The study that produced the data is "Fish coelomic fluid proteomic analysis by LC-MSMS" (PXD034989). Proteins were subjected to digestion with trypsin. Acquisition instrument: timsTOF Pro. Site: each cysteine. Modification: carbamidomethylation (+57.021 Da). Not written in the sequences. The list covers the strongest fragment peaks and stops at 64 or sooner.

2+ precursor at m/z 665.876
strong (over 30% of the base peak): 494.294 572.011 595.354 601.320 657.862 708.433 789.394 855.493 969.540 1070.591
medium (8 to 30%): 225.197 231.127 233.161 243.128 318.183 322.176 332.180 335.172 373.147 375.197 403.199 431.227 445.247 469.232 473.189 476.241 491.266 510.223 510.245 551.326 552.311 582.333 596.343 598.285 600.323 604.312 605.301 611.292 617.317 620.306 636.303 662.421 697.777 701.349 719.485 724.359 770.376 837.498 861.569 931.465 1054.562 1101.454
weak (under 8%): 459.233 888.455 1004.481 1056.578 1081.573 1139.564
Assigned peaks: 494.294 y4 | 595.354 y5 +T | 708.433 y6 +I | 855.493 y7 +F | 969.540 y8 +N | 1070.591 y9 +T | 476.241 b4 | 837.498 y7-H2O | 600.323 y10-H2O++ | 605.301 b5-H2O | 233.161 a2
What it could be:
1. LFTNFITFTVK - high, 99%
PTMs: none
Calculated mass: 1329.7333 Da
Intensity explained: 37%
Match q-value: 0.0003
Observed mass: 1329.737 Da